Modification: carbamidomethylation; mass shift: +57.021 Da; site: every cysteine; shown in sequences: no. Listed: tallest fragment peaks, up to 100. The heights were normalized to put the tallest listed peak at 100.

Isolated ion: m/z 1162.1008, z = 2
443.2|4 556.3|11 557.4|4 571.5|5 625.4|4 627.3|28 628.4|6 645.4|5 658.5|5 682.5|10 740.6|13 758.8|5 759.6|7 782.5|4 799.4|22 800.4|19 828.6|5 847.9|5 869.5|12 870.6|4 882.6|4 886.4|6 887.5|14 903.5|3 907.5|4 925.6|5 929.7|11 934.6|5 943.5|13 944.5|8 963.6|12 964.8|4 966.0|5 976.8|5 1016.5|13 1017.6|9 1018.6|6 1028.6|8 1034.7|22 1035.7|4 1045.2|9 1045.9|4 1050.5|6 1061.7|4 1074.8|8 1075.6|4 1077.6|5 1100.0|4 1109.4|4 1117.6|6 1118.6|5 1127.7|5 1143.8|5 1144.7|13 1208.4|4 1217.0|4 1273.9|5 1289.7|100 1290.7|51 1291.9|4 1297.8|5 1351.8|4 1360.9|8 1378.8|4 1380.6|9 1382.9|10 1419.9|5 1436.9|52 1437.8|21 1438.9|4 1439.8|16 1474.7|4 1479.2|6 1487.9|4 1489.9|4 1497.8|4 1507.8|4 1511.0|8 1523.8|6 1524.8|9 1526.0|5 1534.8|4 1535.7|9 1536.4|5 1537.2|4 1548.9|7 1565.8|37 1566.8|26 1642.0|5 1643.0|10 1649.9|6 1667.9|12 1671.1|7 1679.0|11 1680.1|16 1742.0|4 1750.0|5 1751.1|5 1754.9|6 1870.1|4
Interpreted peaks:
682.5 y6
963.6 y9 +PAI
1077.6 y10 +N
1289.7 y12 +PD
1436.9 y13 +F
1565.8 y14 +E
1679.0 y15 +I
1750.0 y16 +A
1045.2 y19++ +PEL
645.4 b6
887.5 b8 +IE
1034.7 b9 +F
1642.0 b15
1870.1 b17 +NN
1419.9 y13-NH3
1548.9 y14-NH3
443.2 b4-H2O
556.3 b5-H2O
627.3 b6-H2O
740.6 b7-H2O
869.5 b8-H2O
1016.5 b9-H2O
1439.8 b13-H2O
557.4 b5-H2O 13C
870.6 b8-H2O 13C
1017.6 b9-H2O 13C
1035.7 b9 13C
1290.7 y12 13C
1437.8 y13 13C
1566.8 y14 13C
1751.1 y16 13C
Hits:
1. SFPELAIEFPDNPAINNPLPK, confident
Modifications: none | Elemental formula: C108H163N25O32 | Precursor mass error: -1.1 ppm | Matched intensity: 55% | Backbone bonds with an ion: 10 of 20 | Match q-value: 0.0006 | Source protein: Outer membrane protein P1 (MXAN_7040, Q1CWS0) | Peptide ends: one end was not made by the enzyme | Order not fixed by the main ion series: S1-F2, P3-L5, P10-D11, P13-I15, P18-K21

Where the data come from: The analysed material came from Myxococcus xanthus DK 1622. Sample details: strain: DK1622; material: colony cells from interaction zone; medium: CTT agar (1.5%); pairing: wild type with wild type (non-boundary); genotype: wild type. Enzyme: trypsin. Setup: LTQ Orbitrap Velos, CID. Fragment m/z values are accurate only to about 0.5.